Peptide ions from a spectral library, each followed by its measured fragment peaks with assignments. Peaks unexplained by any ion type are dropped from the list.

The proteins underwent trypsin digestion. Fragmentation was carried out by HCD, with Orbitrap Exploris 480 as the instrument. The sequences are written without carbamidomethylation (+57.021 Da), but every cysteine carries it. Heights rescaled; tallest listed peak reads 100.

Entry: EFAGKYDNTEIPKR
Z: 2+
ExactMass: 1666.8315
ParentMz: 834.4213
mzs: [175.119, 186.123, 249.123, 257.160, 277.118, 330.145, 400.266, 513.350, 660.848, 678.318, 696.362, 743.438, 769.904, 825.417, 857.483, 972.508, 1135.573, 1263.662, 1268.582, 1320.683, 1391.728]
intensities: [30, 21, 16, 12, 14, 8, 53, 17, 25, 7, 39, 10, 16, 100, 21, 36, 73, 8, 13, 15, 11]
assignment: ["y1", "int. GK", "a2", "int. AGK", "b2", "b3-H2O", "y3", "y4", "y11++", "b6-H2O", "y12++", "y6", "y13++", "parent-H2O++", "y7", "y8", "y9", "y10", "b11", "y11", "y12"]
Conf.: firm

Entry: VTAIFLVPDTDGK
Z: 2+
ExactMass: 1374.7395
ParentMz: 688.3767
mzs: [120.081, 129.102, 147.113, 157.133, 169.133, 173.128, 183.113, 185.128, 186.122, 197.128, 201.123, 254.149, 272.159, 357.249, 385.245, 420.208, 632.286, 731.355, 844.439, 991.508, 1104.590, 1175.619]
intensities: [46, 15, 12, 27, 8, 14, 24, 18, 9, 9, 16, 59, 19, 15, 10, 9, 100, 39, 32, 57, 11, 11]
assignment: ["imm. F", "y1-H2O", "y1", "int. AI-CO", "int. VP-CO", "a2", "b2-H2O", "int. AI", "y2-H2O", "int. VP", "b2", "b3-H2O", "b3", "a4", "b4", "y4", "y6", "y7", "y8", "y9", "y10", "y11"]
Conf.: firm